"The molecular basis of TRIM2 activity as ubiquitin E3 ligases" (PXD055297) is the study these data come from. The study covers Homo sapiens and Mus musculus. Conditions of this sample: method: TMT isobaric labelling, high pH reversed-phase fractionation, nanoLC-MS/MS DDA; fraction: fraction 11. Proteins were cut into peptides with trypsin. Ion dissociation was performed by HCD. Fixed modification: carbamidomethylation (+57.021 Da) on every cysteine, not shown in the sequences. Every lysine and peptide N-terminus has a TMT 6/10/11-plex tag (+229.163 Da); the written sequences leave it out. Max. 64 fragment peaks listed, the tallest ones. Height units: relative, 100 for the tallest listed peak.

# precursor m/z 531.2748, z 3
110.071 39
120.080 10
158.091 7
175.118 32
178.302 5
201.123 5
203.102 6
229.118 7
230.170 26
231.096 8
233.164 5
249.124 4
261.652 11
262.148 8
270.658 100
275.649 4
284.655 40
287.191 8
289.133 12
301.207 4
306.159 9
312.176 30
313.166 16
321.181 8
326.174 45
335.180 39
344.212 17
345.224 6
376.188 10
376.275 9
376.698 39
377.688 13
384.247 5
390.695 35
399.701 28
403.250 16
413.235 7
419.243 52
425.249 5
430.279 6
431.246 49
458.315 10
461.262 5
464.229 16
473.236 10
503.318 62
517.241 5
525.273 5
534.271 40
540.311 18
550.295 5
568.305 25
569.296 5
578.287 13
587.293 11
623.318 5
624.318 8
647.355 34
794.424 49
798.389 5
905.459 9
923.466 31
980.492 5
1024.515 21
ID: NSHTEFLDIMR
Match probability: 0.99
Close rivals: none close
Precursor error: -0.1 ppm | Share of listed intensity explained: 68% | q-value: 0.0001 | Organism: Mus musculus | Precursor neutral mass: 1590.803 Da
Fragment ions:
y3 419.243
b2 431.246
y6 794.424
b4-H2O++ 326.174
b3++ 284.655
y4 534.271
b4++ 335.180
imm H 110.071
b5-H2O++ 390.695
y5 647.355
y1 175.118
y7 923.466
b5++ 399.701
whole tag 230.170
b3 568.305
y8 1024.515
a3 540.311
b1 344.212
a2 403.250
b6-H2O++ 464.229
b8-H2O++ 578.287
y2-NH3 289.133
b8++ 587.293
FLD internal 376.188
imm F 120.080
b6++ 473.236
y2 306.159
y7-H2O 905.459
TE internal 231.096
y1-NH3 158.091
LD internal 229.118
b2-H2O 413.235
TE-CO internal 203.102
b3-H2O 550.295
p-H2O+++ 525.273
LD-CO internal 201.123
b5 798.389
y4-NH3 517.241
b3-H2O++ 275.649